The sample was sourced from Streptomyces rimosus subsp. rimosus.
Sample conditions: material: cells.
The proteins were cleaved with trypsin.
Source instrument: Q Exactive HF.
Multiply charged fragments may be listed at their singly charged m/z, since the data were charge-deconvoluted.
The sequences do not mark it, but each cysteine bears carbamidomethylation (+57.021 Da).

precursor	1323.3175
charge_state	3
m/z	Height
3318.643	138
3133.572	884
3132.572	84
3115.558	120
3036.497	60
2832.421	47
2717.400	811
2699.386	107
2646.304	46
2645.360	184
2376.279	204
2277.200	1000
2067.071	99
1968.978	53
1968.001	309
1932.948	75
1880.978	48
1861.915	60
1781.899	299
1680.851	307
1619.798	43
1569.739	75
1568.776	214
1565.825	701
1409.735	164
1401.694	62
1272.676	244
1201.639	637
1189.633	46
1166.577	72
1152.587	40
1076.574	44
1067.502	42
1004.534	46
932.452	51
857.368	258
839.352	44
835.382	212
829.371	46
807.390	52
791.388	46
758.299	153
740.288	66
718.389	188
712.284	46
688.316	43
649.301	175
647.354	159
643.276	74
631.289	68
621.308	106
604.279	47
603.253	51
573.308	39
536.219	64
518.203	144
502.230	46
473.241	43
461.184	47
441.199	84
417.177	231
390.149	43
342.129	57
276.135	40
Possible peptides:
1. EMFAGLWPGFDPEDVPIVSVTN(+0.98)GVHAPTWVAPEVFR - near certain, 99%
Modified residues: deamidation on N22 | Formula: C186H267N43O52S | Mass error: +0.4 ppm | Matched intensity: 78% | From protein: glycogen phosphorylase (malP, A0ABY3YXX4) | Residues: 411-446
Peak annotations: {"647.354": "y(5)", "718.389": "y(6) +A", "1201.639": "y(10)", "1272.676": "y(11) +A", "1409.735": "y(12) +H", "1565.825": "y(14) +GV", "1680.851": "y(15) +N(+0.98)", "1781.899": "y(16) +T", "1880.978": "y(17) +V", "1968.001": "y(18) +S", "2067.071": "y(19) +V", "2277.200": "y(21) +PI", "2376.279": "y(22) +V", "2717.400": "y(25) +PED", "2832.421": "y(26) +D", "3036.497": "y(28) +GF", "3133.572": "y(29) +P", "536.219": "b(5)", "649.301": "b(6) +L", "835.382": "b(7) +W", "2699.386": "y(25)-H2O", "3115.558": "y(29)-H2O", "390.149": "b(3)-H2O", "461.184": "b(4)-H2O", "518.203": "b(5)-H2O", "631.289": "b(6)-H2O", "621.308": "a(6)", "807.390": "a(7)", "276.135": "int(FAG)", "342.129": "int(DPE)", "417.177": "int(PGFD)", "441.199": "int(PEDV)", "473.241": "int(PEVF)", "643.276": "int(PGFDPE)", "1968.978": "y(18) isotope"}